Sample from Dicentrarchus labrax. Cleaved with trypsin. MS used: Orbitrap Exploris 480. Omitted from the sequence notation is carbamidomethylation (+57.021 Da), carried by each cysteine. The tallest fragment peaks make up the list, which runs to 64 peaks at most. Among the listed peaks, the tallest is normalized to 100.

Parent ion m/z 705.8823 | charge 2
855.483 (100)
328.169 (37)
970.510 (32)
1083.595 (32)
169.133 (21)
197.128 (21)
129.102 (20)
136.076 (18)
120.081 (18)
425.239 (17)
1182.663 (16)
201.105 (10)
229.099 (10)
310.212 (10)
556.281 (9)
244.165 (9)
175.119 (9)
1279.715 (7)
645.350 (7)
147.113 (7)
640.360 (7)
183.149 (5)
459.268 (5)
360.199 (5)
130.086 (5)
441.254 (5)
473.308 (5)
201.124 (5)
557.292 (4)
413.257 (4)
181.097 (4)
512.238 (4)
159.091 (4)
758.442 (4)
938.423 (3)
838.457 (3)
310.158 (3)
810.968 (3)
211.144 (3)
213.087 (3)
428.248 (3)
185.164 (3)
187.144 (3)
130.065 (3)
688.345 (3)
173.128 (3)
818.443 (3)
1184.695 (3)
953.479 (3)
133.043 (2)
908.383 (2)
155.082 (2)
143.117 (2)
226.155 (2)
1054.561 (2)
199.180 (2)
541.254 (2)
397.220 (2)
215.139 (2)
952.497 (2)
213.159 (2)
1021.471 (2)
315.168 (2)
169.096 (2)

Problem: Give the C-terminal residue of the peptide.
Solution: That is arginine (R).

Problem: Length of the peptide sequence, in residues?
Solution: Its length is 12 residues.

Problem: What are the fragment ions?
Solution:
175.12 → y1 +R
360.20 → y3 +GQ
459.27 → y4 +V
645.35 → y5 +W
855.48 → y7 +PL
428.25 → y7++
970.51 → y8 +D
1083.60 → y9 +L
1182.66 → y10 +V
1279.72 → y11 +P
640.36 → y11++
229.10 → b2 +MP
328.17 → b3 +V
441.25 → b4 +L
556.28 → b5 +D
952.50 → b8 +PLW
838.46 → y7-NH3
953.48 → y8-NH3
310.16 → b3-H2O
201.11 → a2
413.26 → a4
169.13 → internal PV-CO
183.15 → internal PL-CO
185.16 → internal VL-CO
197.13 → internal PV
211.14 → internal PL
213.09 → internal DP
213.16 → internal VL
310.21 → internal PVL
425.24 → internal PVLD
159.09 → imm(W)

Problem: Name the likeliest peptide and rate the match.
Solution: MPVLDPLWVGQR (99%)

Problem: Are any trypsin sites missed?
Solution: No missed sites.

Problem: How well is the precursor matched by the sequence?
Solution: Since the calculated m/z is 705.8817, the error works out to +0.8 ppm.